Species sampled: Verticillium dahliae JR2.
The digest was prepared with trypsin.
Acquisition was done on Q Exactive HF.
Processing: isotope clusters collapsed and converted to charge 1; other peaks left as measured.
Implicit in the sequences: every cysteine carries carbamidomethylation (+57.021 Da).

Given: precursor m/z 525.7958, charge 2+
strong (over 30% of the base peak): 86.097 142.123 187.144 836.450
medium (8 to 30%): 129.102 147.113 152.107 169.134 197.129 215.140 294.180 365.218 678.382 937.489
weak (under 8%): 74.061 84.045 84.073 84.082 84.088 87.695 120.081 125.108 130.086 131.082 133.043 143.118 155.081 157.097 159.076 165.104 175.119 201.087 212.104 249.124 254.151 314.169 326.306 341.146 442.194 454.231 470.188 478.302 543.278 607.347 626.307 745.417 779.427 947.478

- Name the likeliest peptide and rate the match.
  LTGTAELAFK (near certain, 99%)

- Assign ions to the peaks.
  T immonium (74.061), E-H2O immonium (84.045), K-NH3 immonium (84.082), L/I immonium (86.097), F immonium (120.081), y1-H2O (129.102), y1-NH3 (130.086), internal TG-CO (131.082), y1 (147.113), internal TG (159.076), a2 (187.144), b2-H2O (197.129), internal AE (201.087), b2 (215.140), b3-H2O (254.151), y2 (294.180), internal AEL (314.169), y3 (365.218), y4 (478.302), y5 (607.347), y6 (678.382), y7 (779.427), y8 (836.450), y9 (937.489)